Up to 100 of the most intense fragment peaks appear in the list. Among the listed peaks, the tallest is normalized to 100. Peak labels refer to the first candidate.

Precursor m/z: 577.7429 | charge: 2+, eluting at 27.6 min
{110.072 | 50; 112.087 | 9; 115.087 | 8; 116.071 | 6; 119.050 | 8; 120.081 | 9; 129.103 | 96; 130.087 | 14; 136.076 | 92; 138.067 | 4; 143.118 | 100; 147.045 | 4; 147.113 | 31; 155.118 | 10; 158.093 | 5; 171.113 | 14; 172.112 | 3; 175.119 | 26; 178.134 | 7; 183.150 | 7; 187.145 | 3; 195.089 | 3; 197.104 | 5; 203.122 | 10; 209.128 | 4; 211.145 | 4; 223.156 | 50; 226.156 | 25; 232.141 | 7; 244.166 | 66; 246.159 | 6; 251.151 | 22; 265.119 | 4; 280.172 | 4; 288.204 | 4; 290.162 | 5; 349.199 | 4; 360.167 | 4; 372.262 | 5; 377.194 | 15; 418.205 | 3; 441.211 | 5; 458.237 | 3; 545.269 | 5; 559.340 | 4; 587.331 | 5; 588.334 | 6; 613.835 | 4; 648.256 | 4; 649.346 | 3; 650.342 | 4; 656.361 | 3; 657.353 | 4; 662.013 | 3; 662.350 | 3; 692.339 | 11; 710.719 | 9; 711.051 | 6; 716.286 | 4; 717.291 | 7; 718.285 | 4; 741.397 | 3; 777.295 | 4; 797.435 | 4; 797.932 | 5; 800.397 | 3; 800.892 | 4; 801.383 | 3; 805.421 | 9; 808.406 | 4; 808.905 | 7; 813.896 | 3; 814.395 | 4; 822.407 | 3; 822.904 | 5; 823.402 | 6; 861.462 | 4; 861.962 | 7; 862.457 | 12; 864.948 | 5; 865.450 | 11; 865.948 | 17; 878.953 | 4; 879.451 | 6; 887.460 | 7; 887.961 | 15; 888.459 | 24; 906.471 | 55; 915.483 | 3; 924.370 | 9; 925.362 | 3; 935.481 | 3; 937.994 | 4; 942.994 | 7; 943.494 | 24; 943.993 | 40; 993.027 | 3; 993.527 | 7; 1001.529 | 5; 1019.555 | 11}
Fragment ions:
175.119 y1
246.159 y2
418.205 y4
648.256 y6
777.295 y7
924.370 y8
158.093 y1-NH3
360.167 b3-H2O
203.122 a2
112.087 immonium R-NH3
120.081 immonium F
Putative peptide: VMFEDDGDAR
Conf.: 0.90
Modified residues: none | Monoisotopic mass: 1153.4710 Da | Precursor error: +0.2 ppm | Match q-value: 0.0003

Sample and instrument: Peptides were produced with trypsin as the protease. Which fragmentation method? HCD.